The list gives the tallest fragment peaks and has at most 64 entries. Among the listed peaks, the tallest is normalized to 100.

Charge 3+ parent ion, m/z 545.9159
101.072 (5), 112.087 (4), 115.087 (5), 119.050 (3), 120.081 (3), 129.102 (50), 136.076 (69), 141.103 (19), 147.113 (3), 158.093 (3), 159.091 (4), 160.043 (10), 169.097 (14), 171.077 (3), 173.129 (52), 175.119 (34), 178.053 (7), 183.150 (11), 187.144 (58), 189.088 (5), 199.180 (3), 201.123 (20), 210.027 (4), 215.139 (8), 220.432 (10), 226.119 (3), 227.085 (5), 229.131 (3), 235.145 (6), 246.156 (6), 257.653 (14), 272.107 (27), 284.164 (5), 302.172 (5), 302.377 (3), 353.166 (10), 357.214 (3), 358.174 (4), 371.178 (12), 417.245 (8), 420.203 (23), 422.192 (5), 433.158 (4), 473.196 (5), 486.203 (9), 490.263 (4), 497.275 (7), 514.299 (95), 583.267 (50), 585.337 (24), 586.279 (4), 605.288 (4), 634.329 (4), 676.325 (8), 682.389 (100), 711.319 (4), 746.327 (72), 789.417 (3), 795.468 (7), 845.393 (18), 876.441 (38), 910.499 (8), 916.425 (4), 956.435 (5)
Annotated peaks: y1 +R (175.119), y2 +A (246.156), y3 +C(pam) (420.203), y4 +Y (583.267), y5 +Y (746.327), y6 +V (845.393), y7 +A (916.425), b2 +SL (201.123), b3 +T (302.172), y1-NH3 (158.093), y2-NH3 (229.131), b3-H2O (284.164), a2 (173.129), internal-TSED (433.158), immonium R-NH3 (112.087), immonium Y (136.076)
Suggested sequence: SLTSEDSAVYYC(pam)AR
Posterior probability: 90%
Competing matches: n/a
Monoisotopic mass: 1634.7246 Da; Share of listed intensity explained: 36%; Bond coverage: 9 of 13; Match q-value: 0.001

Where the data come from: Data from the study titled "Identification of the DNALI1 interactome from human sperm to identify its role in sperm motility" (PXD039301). Sample species: Homo sapiens. Digestion enzyme: trypsin. Instrument used: Orbitrap Fusion. These are deconvoluted peaks, so an ion of higher charge, the precursor included, can appear at its 1+ m/z.